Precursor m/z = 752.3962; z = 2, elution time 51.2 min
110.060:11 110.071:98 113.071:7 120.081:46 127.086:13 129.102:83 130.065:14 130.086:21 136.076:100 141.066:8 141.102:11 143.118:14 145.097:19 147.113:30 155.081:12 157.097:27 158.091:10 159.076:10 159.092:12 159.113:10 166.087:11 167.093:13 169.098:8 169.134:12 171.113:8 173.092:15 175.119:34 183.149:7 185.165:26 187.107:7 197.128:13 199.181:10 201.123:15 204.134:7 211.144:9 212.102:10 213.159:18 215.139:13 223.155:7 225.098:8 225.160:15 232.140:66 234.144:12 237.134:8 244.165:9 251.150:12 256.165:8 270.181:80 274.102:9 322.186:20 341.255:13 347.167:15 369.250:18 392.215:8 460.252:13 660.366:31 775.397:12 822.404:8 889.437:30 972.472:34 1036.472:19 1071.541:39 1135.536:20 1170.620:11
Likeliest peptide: GVLVVM[+15.9949]NDTVLDGR - firm
Modifications: oxidation on M6
Theoretical neutral mass: 1502.7763 Da
Mass error: +1.0 ppm
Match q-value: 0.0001
Taxon: Escherichia coli
Residues the ladder does not order: G1-V2, T9-V10
Peak labels: 175.119: y1+ | 232.140: y2+ | 347.167: y3+ | 460.252: y4+ | 660.366: y6+ | 775.397: y7+ | 889.437: y8+ | 1036.472: y9+ | 1135.536: y10+ | 157.097: b2+ | 270.181: b3+ | 369.250: b4+ | 158.091: y1-NH3+ | 972.472: y9-CH4SO+ | 1071.541: y10-CH4SO+ | 129.102: a2+ | 341.255: a4+

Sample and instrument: The sample was obtained from Escherichia coli. The protein sample was treated with trypsin for digestion. Spectra were acquired by HCD fragmentation; the instrument was Q Exactive.